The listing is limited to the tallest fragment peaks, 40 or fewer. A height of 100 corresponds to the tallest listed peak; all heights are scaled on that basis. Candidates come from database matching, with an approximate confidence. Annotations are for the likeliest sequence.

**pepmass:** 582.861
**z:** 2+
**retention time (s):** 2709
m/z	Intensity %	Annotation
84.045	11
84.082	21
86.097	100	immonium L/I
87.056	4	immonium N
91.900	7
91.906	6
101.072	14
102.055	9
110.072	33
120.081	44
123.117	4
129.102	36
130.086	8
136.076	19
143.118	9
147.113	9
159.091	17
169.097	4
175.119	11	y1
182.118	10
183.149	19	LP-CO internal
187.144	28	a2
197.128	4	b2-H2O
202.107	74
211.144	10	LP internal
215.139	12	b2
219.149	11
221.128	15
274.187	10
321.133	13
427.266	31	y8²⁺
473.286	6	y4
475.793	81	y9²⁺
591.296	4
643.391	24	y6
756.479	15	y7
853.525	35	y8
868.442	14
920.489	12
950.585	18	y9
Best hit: TLPPLGIANLR (99%)
Mods: none
Calculated monoisotopic mass: 1163.7026 Da
Explained intensity: 49%
Cleavages seen: 6 of 10
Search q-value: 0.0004
Precursor neutral mass: 1163.707 Da
Order not shown by the fragments: T1-L2, G6-I7, A8-L10

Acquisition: Digestion was done with trypsin. MS/MS on Q Exactive HF, fragmentation by HCD.